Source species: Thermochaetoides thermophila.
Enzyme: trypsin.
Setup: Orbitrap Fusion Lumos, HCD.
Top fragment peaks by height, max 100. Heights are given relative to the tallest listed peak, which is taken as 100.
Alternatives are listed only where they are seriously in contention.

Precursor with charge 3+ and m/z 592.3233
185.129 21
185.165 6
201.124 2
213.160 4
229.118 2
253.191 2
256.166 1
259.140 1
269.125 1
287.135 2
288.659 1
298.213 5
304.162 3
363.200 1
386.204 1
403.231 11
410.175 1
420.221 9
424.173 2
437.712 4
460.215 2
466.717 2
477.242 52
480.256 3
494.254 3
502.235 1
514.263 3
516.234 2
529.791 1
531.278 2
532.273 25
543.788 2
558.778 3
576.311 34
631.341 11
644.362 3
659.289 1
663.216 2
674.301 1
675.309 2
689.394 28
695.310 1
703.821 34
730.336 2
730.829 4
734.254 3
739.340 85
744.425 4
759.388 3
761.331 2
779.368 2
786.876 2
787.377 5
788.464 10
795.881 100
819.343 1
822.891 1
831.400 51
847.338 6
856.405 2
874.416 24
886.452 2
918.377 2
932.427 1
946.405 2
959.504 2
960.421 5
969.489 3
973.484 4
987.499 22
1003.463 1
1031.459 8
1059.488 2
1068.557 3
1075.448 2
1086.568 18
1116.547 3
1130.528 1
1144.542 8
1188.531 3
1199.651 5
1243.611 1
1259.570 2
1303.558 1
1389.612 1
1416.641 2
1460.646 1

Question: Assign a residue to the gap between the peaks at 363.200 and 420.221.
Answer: Peak-to-peak difference 57.021; matches glycine (G), residue mass 57.021.

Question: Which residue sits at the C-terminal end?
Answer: Arginine, written R.

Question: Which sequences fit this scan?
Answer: LSKSDIDDIVLVGGSTR
Estimated probability: 99%

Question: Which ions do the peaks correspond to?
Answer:
- b2, 201.124
- y2-NH3, 259.140
- y6++, 288.659
- y3, 363.200
- y4, 420.221
- b8++, 437.712
- y5-NH3, 460.215
- y5, 477.242
- b9++, 494.254
- b5, 531.278
- b10++, 543.788
- y6, 576.311
- b6, 644.362
- y7, 689.394
- b7, 759.388
- y8, 788.464
- b8-H2O, 856.405
- b8, 874.416
- a9, 959.504
- b9-H2O, 969.489
- b9, 987.499
- b10-H2O, 1068.557
- b10, 1086.568
- b11, 1199.651

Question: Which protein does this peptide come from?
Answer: Endoplasmic reticulum chaperone BiP (CTHT_0044200, G0S916, Chaetomium thermophilum), residues 361 to 377.